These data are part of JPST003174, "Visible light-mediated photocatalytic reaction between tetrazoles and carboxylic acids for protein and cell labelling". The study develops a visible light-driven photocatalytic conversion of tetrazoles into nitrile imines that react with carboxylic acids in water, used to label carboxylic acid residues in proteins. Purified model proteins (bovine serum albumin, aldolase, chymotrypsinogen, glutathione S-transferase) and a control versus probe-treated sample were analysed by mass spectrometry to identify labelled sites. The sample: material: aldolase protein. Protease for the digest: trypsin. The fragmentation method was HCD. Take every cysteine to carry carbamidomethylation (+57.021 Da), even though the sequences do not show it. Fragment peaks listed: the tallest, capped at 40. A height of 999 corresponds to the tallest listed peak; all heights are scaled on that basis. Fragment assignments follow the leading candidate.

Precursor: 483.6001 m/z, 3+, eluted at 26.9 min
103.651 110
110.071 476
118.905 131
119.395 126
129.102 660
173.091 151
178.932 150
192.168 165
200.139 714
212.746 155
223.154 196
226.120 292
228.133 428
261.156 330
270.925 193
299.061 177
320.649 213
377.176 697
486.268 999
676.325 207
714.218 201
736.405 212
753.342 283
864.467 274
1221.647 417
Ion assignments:
261.156 y2 +NK
486.268 y4 +PQ
1221.647 y10
228.133 b2 +NL
864.467 b7
129.102 y1-H2O
200.139 a2
226.120 int PQ
110.071 imm. H
Interpretation: NLLKEEHVPQNK
Estimated probability: 75%
Precursor neutral mass: 1447.778 Da